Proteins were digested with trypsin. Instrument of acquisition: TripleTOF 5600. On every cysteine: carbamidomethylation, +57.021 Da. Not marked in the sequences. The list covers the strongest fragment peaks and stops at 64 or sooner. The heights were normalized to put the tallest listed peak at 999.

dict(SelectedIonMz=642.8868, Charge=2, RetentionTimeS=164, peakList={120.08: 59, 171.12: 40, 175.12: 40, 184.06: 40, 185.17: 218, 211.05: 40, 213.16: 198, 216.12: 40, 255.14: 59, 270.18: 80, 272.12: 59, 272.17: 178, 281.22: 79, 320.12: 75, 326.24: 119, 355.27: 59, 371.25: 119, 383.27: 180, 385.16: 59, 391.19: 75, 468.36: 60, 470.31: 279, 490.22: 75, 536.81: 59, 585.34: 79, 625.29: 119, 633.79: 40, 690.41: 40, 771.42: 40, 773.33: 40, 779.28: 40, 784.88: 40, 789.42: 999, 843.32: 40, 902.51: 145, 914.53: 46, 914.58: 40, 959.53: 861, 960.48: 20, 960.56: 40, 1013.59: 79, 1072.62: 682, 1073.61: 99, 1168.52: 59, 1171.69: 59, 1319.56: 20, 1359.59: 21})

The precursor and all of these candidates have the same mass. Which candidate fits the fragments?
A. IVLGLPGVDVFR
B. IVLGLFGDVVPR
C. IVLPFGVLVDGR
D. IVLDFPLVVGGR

(B)

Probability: 99%
Ions assigned:
| m/z | ion |
|---|---|
| 175.12 | y1 |
| 185.17 | a2 |
| 213.16 | b2 |
| 255.14 | y2-NH3 |
| 272.12 | internal GDV |
| 272.17 | y2 |
| 320.12 | internal FGD |
| 326.24 | b3 |
| 355.27 | a4 |
| 383.27 | b4 |
| 470.31 | y4 |
| 536.81 | y10²⁺ |
| 585.34 | y5 |
| 771.42 | y7-H2O |
| 789.42 | y7 |
| 902.51 | y8 |
| 914.53 | b9 |
| 959.53 | y9 |
| 1013.59 | b10 |
| 1072.62 | y10 |
| 1171.69 | y11 |